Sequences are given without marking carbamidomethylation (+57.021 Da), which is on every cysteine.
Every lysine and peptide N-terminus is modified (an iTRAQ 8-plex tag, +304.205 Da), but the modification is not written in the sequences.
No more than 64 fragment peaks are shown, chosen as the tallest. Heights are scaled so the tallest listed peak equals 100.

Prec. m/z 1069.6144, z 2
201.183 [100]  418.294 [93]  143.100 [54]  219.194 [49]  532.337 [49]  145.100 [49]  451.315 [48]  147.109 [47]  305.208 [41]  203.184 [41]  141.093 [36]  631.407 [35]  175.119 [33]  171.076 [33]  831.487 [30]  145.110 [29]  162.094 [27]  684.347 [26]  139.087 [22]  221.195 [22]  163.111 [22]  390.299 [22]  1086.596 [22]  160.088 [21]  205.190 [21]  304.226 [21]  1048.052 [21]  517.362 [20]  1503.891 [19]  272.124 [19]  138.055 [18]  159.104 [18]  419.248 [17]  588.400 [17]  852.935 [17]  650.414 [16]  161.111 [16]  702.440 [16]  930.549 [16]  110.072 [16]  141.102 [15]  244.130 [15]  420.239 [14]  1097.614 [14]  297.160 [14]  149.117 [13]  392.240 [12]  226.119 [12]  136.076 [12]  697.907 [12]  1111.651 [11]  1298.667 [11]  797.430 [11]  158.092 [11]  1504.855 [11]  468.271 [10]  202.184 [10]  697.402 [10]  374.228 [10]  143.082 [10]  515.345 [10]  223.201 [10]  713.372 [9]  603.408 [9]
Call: LNVAEVTQSEIAQK (99%)
Theoretical neutral mass: 2137.2204 Da
Precursor error: -2.9 ppm
Cleavages seen: 8 of 13
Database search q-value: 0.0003
Protein: Alpha-parvin (PARVA, Q9NVD7)
Position in protein: 141-154
Residues whose order the peaks leave open: T7-I11, A12-Q13
Matched peaks:
- whole tag, 305.208
- a1, 390.299
- b1, 418.294
- y1, 451.315
- b2, 532.337
- a3, 603.408
- b3, 631.407
- y3, 650.414
- b4, 702.440
- b5, 831.487
- b6, 930.549

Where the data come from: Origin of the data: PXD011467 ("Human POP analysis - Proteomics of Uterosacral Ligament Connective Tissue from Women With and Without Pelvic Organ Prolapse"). The sample was prepared from Homo sapiens. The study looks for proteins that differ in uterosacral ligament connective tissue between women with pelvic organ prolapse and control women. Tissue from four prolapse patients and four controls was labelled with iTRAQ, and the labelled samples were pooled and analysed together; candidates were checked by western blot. Sample conditions: material: uterosacral ligament connective tissue. Digestion protease: trypsin. Spectra from Q Exactive.